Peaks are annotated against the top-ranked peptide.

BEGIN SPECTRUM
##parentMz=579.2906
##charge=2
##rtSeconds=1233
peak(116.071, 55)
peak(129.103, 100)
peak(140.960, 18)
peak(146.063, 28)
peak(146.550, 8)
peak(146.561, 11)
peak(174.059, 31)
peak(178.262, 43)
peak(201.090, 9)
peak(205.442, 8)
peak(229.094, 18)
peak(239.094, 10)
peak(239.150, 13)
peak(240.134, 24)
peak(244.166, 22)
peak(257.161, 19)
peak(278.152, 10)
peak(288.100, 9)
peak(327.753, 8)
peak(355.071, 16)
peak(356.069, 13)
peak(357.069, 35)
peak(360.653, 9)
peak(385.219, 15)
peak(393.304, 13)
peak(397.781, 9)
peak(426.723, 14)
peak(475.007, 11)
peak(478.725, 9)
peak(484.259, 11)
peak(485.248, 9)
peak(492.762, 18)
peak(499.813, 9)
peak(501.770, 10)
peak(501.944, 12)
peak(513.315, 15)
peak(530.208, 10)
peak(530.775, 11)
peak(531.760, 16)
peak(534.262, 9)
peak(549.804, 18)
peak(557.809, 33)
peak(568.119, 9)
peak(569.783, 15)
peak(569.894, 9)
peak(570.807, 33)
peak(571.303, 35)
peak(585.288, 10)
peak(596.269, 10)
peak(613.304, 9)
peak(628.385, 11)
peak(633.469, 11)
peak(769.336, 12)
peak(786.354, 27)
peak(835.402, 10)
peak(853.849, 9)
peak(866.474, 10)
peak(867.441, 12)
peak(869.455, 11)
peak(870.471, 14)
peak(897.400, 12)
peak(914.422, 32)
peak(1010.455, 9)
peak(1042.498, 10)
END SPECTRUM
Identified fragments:
| m/z | ion |
|---|---|
| 116.071 | y1 |
| 146.063 | a1 |
| 174.059 | b1 |
| 244.166 | y2 |
| 288.100 | b2 |
| 385.219 | int(QKQ) |
| 484.259 | y8-NH3++ |
| 485.248 | int(NNQK) |
| 492.762 | y8++ |
| 513.315 | int(KQQK) |
| 530.208 | b4 |
| 628.385 | y5 |
| 769.336 | b6-NH3 |
| 786.354 | b6 |
| 870.471 | y7 |
| 897.400 | b7-NH3 |
| 914.422 | b7 |
| 1042.498 | b8 |
Candidate peptides:
1. [+42.0106]-MNNQKQQKP (99%)
Mods: acetylation on the N-terminus; Chemical formula: C47H80N16O16S; Bonds covered: 6 of 8; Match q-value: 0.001; Neutral mass: 1156.567 Da; Residues the ladder does not order: N3-Q4, K5-Q6

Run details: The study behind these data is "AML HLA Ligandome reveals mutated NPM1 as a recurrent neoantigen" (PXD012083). The sample derives from Homo sapiens. Sample conditions: clinical group: acute myeloid leukemia; extract: HLA-bound peptides (immunoprecipitation). No protease digestion was performed before the peptides were measured. Precursor fragmentation: HCD.